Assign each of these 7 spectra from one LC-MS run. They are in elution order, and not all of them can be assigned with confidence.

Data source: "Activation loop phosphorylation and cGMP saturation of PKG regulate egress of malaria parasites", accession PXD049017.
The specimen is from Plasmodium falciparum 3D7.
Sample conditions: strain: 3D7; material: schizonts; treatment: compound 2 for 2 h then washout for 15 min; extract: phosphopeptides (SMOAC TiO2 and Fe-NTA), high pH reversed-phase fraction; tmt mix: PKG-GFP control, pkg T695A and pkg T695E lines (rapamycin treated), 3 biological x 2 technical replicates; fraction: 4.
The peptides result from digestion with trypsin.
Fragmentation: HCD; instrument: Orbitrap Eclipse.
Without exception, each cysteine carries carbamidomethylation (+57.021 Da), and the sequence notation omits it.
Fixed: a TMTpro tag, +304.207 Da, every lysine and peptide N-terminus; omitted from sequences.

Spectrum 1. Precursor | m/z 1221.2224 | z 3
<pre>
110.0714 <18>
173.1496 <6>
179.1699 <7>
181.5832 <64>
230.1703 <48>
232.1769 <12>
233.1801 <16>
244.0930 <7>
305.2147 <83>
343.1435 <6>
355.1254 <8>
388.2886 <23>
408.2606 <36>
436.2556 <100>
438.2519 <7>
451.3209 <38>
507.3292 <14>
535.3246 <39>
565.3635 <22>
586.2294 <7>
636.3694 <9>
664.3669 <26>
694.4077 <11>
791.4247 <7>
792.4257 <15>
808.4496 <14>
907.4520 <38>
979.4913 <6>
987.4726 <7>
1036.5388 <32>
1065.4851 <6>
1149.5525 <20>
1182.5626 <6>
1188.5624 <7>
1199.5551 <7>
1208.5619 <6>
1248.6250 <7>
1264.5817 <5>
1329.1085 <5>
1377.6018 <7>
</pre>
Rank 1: MVEQDAGNVHS[Phospho]NNRDQNSNEPMNENK selected as M+2
Estimated confidence: 25%
Other candidates: MVEQDAGNVHSNNRDQNS[Phospho]NEPMNENK selected as M+2, probability 15%; MVEQDAGNVHS[Phospho]NNRDQNSN[Deamidated]EPMNENK selected as M+1, probability 15%; MVEQDAGNVHS[Phospho]NN[Deamidated]RDQNSNEPMNENK selected as M+1, probability 10%
Ion assignments for the leading candidate: 110.0714 (imm. H) | 244.0930 (QD internal) | 305.2147 (whole tag) | 343.1435 (PMN internal) | 408.2606 (a1+) | 436.2556 (b1+) | 451.3209 (y1+) | 507.3292 (a2+) | 535.3246 (b2+) | 565.3635 (y2+) | 586.2294 (PMNEN internal) | 636.3694 (a3+) | 664.3669 (b3+) | 694.4077 (y3+) | 791.4247 (y4-NH3+) | 792.4257 (b4+) | 808.4496 (y4+) | 907.4520 (b5+) | 1036.5388 (y6+) | 1149.5525 (b8+) | 1248.6250 (b9+)

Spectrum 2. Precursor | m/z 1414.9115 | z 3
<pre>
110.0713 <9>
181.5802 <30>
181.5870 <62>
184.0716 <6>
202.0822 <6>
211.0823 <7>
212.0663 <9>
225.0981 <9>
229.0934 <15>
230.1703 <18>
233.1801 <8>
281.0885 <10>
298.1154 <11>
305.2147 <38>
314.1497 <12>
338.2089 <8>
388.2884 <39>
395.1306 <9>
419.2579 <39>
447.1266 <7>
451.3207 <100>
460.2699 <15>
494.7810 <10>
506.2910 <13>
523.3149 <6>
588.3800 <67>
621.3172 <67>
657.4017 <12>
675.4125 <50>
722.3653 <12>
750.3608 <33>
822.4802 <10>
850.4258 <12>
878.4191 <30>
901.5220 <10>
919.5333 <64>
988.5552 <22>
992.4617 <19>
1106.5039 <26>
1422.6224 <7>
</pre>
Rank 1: NSDEQNNSNNNNNNSSSSNFCS[Phospho]NNNS[Phospho]PFSHK selected as M+1
Estimated confidence: 15%
Other candidates: NSDEQNNS[Phospho]NNNNNNSSSSNFCSNNNS[Phospho]PFSHK selected as M+1, probability 15%; NSDEQNNSNNNNNNS[Phospho]SSSNFCSNNNS[Phospho]PFSHK selected as M+1, probability 15%; NSDEQNNSNNNNNNSSSS[Phospho]NFCSNNNS[Phospho]PFSHK selected as M+1, probability 15%
Too few site-determining ions to place the modification firmly.
Ion assignments for the leading candidate: 110.0713 (imm. H) | 184.0716 (NS-H2O internal) | 202.0822 (NS internal) | 225.0981 (SH internal) | 229.0934 (NN internal) | 305.2147 (whole tag) | 338.2089 (y3++) | 419.2579 (b1+) | 451.3207 (y1+) | 460.2699 (y5++) | 494.7810 (y6-H3PO4++) | 506.2910 (b2+) | 588.3800 (y2+) | 621.3172 (b3+) | 657.4017 (y3-H2O+) | 675.4125 (y3+) | 722.3653 (a4+) | 750.3608 (b4+) | 822.4802 (y4+) | 850.4258 (a5+) | 878.4191 (b5+) | 901.5220 (y5-H2O+) | 919.5333 (y5+) | 988.5552 (y6-H3PO4+) | 992.4617 (b6+) | 1106.5039 (b7+)

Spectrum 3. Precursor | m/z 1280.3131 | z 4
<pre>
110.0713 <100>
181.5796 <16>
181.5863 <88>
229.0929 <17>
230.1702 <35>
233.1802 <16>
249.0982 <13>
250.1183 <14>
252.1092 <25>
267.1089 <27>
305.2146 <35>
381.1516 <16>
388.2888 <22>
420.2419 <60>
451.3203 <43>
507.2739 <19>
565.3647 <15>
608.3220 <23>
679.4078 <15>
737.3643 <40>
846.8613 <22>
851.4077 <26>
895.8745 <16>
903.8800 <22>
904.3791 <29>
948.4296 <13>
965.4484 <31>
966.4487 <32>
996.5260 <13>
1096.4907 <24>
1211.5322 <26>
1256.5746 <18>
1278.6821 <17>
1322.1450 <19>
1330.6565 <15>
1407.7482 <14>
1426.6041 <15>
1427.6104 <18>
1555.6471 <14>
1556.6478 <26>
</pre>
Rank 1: DSTENNMNTDEHNYYNNGNIS[Phospho]SNDLENNIQTNNRNNNK selected as M+1
Estimated confidence: 30%
Other candidates: DSTENNMNTDEHNYYNNGNISS[Phospho]NDLENNIQTNNRNNNK selected as M+1, probability 25%; DSTENNMNTDEHNY[Phospho]YNN[Deamidated]GNISSNDLENNIQTNNRNNNK, probability 10%
Ion assignments for the leading candidate: 110.0713 (imm. H) | 229.0929 (NN internal) | 249.0982 (EH-H2O internal) | 252.1092 (HN internal) | 267.1089 (EH internal) | 305.2146 (whole tag) | 381.1516 (EHN internal) | 420.2419 (b1+) | 451.3203 (y1+) | 507.2739 (b2+) | 565.3647 (y2+) | 608.3220 (b3+) | 679.4078 (y3+) | 737.3643 (b4+) | 846.8613 (b12++) | 851.4077 (b5+) | 903.8800 (b13++) | 904.3791 (b13++ 13C) | 948.4296 (b6-NH3+) | 965.4484 (b6+) | 966.4487 (b6+ 13C) | 1096.4907 (b7+) | 1278.6821 (y8+) | 1426.6041 (b10+) | 1427.6104 (b10+ 13C) | 1555.6471 (b11+) | 1556.6478 (b11+ 13C)

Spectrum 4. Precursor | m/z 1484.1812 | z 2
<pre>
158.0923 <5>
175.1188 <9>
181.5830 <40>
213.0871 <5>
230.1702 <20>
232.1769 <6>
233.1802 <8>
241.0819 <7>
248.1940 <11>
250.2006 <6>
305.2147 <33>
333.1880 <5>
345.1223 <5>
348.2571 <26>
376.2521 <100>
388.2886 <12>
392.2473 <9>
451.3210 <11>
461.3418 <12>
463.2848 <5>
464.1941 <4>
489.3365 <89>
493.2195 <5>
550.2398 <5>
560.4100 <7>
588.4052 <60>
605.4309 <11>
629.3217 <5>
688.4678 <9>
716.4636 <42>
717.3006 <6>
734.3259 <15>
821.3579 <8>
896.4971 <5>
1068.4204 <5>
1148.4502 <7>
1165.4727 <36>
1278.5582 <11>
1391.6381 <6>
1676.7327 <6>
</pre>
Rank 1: AIVQPT[Phospho]YN[Deamidated]SSEILPSCSPSGCASR selected as M+1
Estimated confidence: 50%
Other candidates: AIVQPTYNS[Phospho]SEILPSCSPSGCASR selected as M+2, probability 15%; AIVQPTYNSS[Phospho]EILPSCSPSGCASR selected as M+2, probability 10%; AIVQPT[Phospho]YNSSEILPSCSPSGCASR selected as M+2, probability 10%
Ion assignments for the leading candidate: 158.0923 (y1-NH3+) | 175.1188 (y1+) | 305.2147 (whole tag) | 333.1880 (y3+) | 345.1223 (PSC internal) | 348.2571 (a1+) | 376.2521 (b1+) | 461.3418 (a2+) | 489.3365 (b2+) | 493.2195 (y4+) | 550.2398 (y5+) | 560.4100 (a3+) | 588.4052 (b3+) | 688.4678 (a4+) | 716.4636 (b4+) | 717.3006 (y7-NH3+) | 734.3259 (y7+) | 821.3579 (y8+) | 1068.4204 (y10+) | 1148.4502 (y11-NH3+) | 1165.4727 (y11+) | 1278.5582 (y12+) | 1391.6381 (y13+) | 1676.7327 (y16-H2O+)

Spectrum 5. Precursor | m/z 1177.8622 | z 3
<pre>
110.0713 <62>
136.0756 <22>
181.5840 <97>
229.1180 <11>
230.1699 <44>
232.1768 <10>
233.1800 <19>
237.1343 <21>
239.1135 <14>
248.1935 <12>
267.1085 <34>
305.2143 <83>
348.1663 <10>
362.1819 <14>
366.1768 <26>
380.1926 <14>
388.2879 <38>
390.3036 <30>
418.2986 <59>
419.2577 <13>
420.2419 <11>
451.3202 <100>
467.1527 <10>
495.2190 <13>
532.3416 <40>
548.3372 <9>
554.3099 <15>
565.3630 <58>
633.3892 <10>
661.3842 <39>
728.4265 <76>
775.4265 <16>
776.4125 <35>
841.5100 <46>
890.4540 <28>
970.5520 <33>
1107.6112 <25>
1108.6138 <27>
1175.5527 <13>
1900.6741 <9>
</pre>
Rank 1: INEN[Deamidated]NT[Phospho]SDIES[Phospho]DNGEVEVHEIYNK
Estimated confidence: 55%
Other candidates: INENN[Deamidated]T[Phospho]SDIES[Phospho]DNGEVEVHEIYNK, probability 35%
Ion assignments for the leading candidate: 110.0713 (imm. H) | 136.0756 (imm. Y) | 229.1180 (DI internal) | 237.1343 (VH internal) | 239.1135 (HE-CO internal) | 267.1085 (HE internal) | 305.2143 (whole tag) | 348.1663 (EVH-H2O internal) | 362.1819 (HEI-H2O internal) | 366.1768 (EVH internal) | 380.1926 (HEI internal) | 390.3036 (a1+) | 418.2986 (b1+) | 451.3202 (y1+) | 495.2190 (EVHE internal) | 532.3416 (b2+) | 548.3372 (y2-NH3+) | 554.3099 (y6++) | 565.3630 (y2+) | 633.3892 (a3+) | 661.3842 (b3+) | 728.4265 (y3+) | 776.4125 (b4+) | 841.5100 (y4+) | 890.4540 (b5+) | 970.5520 (y5+) | 1107.6112 (y6+) | 1108.6138 (y6+ 13C) | 1175.5527 (b8-H3PO4+)

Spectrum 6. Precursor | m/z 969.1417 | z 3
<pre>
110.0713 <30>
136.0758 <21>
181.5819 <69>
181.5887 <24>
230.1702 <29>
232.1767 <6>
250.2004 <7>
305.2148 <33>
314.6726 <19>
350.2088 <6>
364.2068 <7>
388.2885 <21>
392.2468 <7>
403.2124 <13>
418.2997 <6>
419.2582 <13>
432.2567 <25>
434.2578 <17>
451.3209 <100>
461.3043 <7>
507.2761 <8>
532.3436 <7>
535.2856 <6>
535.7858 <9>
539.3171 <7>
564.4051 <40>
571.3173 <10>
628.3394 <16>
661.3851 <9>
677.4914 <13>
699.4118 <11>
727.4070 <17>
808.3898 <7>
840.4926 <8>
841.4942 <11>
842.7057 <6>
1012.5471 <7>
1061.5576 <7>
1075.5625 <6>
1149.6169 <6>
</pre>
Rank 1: EHGVLGN[Deamidated]GMNES[Phospho]FENNNLIK
Estimated confidence: 90%
Ion assignments: 110.0713 (imm. H) | 305.2148 (whole tag) | 314.6726 (b3++) | 364.2068 (b4++) | 434.2578 (b1+) | 451.3209 (y1+) | 535.2856 (b8++) | 564.4051 (y2+) | 571.3173 (b2+) | 628.3394 (b3+) | 677.4914 (y3+) | 699.4118 (a4+) | 727.4070 (b4+) | 840.4926 (b5+) | 1012.5471 (b7+)

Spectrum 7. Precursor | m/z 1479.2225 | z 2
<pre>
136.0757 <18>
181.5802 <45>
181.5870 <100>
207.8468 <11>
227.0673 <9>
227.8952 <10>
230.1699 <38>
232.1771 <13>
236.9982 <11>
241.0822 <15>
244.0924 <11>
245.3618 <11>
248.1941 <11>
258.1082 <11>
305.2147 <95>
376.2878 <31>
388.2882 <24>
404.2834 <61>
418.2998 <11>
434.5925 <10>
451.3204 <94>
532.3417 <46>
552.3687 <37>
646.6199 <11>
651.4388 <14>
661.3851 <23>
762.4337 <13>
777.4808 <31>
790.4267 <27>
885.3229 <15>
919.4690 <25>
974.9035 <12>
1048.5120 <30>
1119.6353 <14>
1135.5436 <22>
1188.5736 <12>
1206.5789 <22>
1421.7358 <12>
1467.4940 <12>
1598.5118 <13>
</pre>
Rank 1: VQEEEESAYQEIVQDGS[Phospho]VTK selected as M+1
Estimated confidence: 99%
Ion assignments: 136.0757 (imm. Y) | 244.0924 (QD internal) | 258.1082 (QE internal) | 305.2147 (whole tag) | 376.2878 (a1+) | 404.2834 (b1+) | 451.3204 (y1+) | 532.3417 (b2+) | 552.3687 (y2+) | 651.4388 (y3+) | 661.3851 (b3+) | 762.4337 (a4+) | 777.4808 (y5-H3PO4+) | 790.4267 (b4+) | 919.4690 (b5+) | 1048.5120 (b6+) | 1119.6353 (y8-H3PO4+) | 1135.5436 (b7+) | 1188.5736 (b8-H2O+) | 1206.5789 (b8+)